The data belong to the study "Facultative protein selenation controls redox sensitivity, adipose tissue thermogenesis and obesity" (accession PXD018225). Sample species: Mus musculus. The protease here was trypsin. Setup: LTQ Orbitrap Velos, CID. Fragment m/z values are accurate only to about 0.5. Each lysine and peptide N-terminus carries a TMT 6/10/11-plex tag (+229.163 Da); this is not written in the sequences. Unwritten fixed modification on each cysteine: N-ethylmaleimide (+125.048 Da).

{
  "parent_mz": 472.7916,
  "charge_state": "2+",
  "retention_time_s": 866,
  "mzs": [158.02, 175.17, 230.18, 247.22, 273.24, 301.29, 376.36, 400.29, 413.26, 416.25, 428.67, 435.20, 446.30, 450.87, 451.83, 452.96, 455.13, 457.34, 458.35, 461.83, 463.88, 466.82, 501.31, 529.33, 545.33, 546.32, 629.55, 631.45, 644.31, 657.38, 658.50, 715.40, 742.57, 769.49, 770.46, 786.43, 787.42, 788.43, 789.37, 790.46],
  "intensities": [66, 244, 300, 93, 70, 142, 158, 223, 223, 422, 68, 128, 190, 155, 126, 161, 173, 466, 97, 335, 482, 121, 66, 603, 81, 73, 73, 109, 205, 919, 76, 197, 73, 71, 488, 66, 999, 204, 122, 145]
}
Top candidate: AVADAIR, 45% / GEALGLR, 5% / LGEAAVR, 5%
Another sequence also explains some of the peaks.
Precursor neutral mass: 943.569 Da
Peak annotations for the first candidate:
mz,ion
158.02,y1-NH3
175.17,y1
273.24,a1
301.29,b1
400.29,b2
463.88,precursor-H2O 2+
545.33,y5
644.31,y6
657.38,b5
658.50,b5 isotope
742.57,a6
770.46,b6